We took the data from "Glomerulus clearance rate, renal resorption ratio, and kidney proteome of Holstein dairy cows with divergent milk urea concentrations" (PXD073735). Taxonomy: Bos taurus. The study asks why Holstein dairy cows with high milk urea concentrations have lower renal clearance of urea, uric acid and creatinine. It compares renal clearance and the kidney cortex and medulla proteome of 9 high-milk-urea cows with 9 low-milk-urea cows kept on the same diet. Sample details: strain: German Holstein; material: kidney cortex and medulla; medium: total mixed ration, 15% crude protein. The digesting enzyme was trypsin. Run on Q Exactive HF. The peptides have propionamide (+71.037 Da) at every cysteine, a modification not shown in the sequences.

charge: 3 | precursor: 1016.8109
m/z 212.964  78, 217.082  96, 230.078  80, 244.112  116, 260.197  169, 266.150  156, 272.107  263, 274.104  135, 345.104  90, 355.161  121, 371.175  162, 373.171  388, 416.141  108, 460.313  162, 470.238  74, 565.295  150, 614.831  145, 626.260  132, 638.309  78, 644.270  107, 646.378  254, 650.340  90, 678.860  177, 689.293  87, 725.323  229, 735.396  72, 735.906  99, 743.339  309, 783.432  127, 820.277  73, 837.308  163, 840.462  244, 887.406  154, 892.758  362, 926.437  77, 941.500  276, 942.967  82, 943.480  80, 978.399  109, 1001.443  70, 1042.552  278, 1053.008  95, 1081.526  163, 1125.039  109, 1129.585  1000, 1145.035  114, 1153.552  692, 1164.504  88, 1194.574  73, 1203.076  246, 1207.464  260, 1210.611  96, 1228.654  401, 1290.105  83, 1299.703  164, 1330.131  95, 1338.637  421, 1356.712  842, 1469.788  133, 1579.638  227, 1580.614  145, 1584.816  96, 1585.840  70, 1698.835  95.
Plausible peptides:
  VGDTPCVGSGGYADNDIGAVSTTGHGESILK: 99%
Modifications: only the fixed ones | Error: -1.1 ppm | Cleavages seen: 24 of 30
Peaks accounted for: DT internal = 217.08 | DN internal = 230.08 | PC-CO internal = 244.11 | y2 = 260.20 | PC internal = 272.11 | GDT internal = 274.10 | DND internal = 345.10 | b4-H2O = 355.16 | PCV internal = 371.18 | b4 = 373.17 | ADND internal = 416.14 | y4 = 460.31 | y11++ = 565.30 | y12++ = 614.83 | b6-H2O = 626.26 | b6 = 644.27 | y6 = 646.38 | y13++ = 650.34 | y14++ = 678.86 | b7-H2O = 725.32 | y15++ = 735.40 | b7 = 743.34 | y7 = 783.43 | y8 = 840.46 | b9 = 887.41 | y28+++ = 926.44 | y9 = 941.50 | y19++ = 942.97 | b11 = 1001.44 | y10 = 1042.55 | y21++ = 1053.01 | y22++ = 1081.53 | y23++ = 1125.04 | y11 = 1129.59 | y24-NH3++ = 1145.04 | y24++ = 1153.55 | b12 = 1164.50 | y25-NH3++ = 1194.57 | y25++ = 1203.08 | y12 = 1228.65 | y26++ = 1290.11 | y13 = 1299.70 | y27-NH3++ = 1330.13 | y27++ = 1338.64 | y14 = 1356.71 | y15 = 1469.79 | b16 = 1579.64 | y16 = 1584.82 | y17 = 1698.84